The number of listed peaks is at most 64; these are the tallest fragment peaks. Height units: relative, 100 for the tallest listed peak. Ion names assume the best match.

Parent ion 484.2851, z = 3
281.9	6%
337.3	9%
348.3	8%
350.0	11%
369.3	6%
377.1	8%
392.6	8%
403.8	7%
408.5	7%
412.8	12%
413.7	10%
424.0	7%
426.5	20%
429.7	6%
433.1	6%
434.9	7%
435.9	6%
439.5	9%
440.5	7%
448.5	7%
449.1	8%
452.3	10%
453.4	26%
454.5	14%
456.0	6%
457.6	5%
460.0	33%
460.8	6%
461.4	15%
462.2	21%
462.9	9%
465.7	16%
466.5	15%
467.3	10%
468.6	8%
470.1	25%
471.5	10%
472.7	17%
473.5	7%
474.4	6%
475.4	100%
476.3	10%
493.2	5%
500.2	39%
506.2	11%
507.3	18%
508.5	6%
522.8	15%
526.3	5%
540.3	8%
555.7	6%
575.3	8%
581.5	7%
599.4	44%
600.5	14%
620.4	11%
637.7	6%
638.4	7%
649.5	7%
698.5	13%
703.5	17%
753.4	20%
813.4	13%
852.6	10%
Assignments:
y3 +ALK[+6.0201]: 337.3
y4 +Y: 500.2
y5 +V: 599.4
y6 +V: 698.5
y6^2+: 350.0
y7 +D: 813.4
y8^2+ +M: 472.7
b5: 507.3
b6 +M: 638.4
b7 +D: 753.4
b8 +V: 852.6
y5 isotope: 600.5
Peptide candidates:
#1 K[+6.0201]TVTAMDVVYALK[+6.0201] (very strong)
Theoretical neutral mass: 1449.8304 Da
Precursor mass error: +2.1 ppm
Bond coverage: 6 of 12
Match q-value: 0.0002
Stretches of unproven order: K1-A5, A11-K13

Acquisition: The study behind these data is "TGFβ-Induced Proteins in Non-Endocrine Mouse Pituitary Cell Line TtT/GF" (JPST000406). Biological source: Mus musculus. Sample conditions: strain: TtT/GF; material: cultured cells; silac mix: vehicle (light) and TGFβ (heavy); fraction: fraction 20. The peptides come from proteins digested with trypsin. Run on LTQ Orbitrap. Fragment m/z values are accurate only to about 0.5.